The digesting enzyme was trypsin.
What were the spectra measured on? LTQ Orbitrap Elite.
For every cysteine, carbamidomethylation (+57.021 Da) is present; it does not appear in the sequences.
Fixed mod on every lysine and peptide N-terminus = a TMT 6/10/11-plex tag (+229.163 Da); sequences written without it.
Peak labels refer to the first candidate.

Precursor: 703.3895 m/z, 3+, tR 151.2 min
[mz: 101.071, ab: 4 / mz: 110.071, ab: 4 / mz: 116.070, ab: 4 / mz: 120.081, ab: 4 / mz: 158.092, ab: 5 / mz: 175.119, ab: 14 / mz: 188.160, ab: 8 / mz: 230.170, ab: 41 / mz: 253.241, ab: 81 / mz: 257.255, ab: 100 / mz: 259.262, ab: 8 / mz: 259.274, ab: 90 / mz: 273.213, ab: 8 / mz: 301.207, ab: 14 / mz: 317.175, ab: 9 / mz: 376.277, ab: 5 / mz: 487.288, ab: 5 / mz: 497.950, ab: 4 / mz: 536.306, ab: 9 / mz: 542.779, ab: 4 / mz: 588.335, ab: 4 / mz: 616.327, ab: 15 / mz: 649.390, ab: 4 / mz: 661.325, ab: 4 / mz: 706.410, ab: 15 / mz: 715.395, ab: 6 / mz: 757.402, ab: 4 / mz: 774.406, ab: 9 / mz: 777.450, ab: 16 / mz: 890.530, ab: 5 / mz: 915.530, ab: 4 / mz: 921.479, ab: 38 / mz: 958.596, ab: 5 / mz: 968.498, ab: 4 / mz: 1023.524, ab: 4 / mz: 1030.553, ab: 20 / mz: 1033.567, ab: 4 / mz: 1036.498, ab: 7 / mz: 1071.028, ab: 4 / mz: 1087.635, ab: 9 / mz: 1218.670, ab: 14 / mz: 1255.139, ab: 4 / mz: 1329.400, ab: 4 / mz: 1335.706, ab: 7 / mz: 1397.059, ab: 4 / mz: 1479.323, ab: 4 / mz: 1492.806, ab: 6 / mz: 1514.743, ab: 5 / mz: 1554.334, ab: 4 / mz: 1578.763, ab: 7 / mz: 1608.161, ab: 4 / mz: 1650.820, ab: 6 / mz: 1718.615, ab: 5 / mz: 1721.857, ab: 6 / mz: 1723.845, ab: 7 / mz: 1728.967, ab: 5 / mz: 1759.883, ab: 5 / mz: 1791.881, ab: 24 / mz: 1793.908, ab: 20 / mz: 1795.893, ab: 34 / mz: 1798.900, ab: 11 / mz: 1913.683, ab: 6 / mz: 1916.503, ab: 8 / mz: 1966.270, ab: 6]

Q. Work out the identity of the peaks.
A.
* 175.119 = y1
* 661.325 = y5
* 774.406 = y6
* 921.479 = y7
* 1036.498 = y8
* 301.207 = b1
* 487.288 = b2
* 616.327 = b3
* 715.395 = b4
* 158.092 = y1-NH3
* 273.213 = a1
* 588.335 = a3
* 101.071 = imm Q
* 120.081 = imm F
* 230.170 = cleaved tag

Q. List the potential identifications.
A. AWEVKDFLTQQER (confidence 99%)

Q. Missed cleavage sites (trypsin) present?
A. Yes, 1: after K5.

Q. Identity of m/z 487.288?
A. Assignment for m/z 487.288: b2, i.e. the first 2 residues (AW), charge 1+.

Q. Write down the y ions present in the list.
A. y1, y5, y6, y7 and y8.

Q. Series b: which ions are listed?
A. b1, b2, b3 and b4.